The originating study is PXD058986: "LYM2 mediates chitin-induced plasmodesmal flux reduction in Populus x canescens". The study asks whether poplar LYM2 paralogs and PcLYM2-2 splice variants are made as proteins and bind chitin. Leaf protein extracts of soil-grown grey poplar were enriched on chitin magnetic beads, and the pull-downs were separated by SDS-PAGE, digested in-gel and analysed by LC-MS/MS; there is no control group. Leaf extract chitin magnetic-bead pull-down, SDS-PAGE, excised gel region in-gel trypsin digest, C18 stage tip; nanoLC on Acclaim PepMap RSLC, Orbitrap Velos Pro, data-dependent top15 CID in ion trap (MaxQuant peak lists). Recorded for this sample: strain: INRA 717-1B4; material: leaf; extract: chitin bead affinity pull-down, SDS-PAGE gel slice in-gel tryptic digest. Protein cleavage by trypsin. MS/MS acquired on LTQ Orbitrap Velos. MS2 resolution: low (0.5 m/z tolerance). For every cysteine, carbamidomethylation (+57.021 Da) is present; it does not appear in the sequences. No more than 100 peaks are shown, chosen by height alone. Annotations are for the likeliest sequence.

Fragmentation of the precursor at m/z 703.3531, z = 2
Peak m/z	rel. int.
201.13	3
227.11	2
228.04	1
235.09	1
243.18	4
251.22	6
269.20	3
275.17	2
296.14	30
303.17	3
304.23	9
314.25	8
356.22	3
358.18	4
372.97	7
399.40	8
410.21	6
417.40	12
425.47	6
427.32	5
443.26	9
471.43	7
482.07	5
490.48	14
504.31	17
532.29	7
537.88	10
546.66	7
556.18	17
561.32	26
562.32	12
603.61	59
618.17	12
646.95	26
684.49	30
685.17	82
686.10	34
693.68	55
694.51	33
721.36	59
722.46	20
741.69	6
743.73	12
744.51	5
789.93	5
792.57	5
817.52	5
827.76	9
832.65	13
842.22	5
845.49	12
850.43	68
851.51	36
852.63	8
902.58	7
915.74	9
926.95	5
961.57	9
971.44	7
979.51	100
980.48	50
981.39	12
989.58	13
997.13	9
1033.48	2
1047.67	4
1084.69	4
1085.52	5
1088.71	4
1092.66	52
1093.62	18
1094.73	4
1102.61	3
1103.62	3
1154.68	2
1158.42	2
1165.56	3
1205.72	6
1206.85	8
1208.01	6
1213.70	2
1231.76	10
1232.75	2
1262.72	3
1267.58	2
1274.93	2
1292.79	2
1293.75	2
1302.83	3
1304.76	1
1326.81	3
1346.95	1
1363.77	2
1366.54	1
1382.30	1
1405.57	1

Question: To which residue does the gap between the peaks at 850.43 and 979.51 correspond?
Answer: With a residue mass of 129.04, glutamate (E) matches the gap of 129.08.

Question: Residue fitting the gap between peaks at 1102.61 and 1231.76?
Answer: The gap amounts to 129.15; the matching residue is glutamate (E) at residue mass 129.04.

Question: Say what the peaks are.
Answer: 304.23 = y2 +ER, 417.40 = y3 +L, 504.31 = y4 +S, 561.32 = y5 +G, 721.36 = y6 +C, 850.43 = y7 +E, 979.51 = y8 +E, 490.48 = y8++, 1092.66 = y9 +L, 1205.72 = y10 +L, 603.61 = y10++, 1292.79 = y11 +S, 646.95 = y11++, 201.13 = b2 +IS, 314.25 = b3 +L, 427.32 = b4 +L, 845.49 = b7 +EEC, 902.58 = b8 +G, 989.58 = b9 +S, 1102.61 = b10 +L, 1231.76 = b11 +E, 537.88 = y9-H2O++, 971.44 = b9-H2O, 1084.69 = b10-H2O, 1213.70 = b11-H2O, 817.52 = a7, 562.32 = y5 isotope, 722.46 = y6 isotope, 851.51 = y7 isotope, 980.48 = y8 isotope, 1093.62 = y9 isotope, 1232.75 = b11 isotope

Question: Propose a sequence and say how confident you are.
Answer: ISLLEECGSLER
Estimated confidence: 0.99
Close rivals: none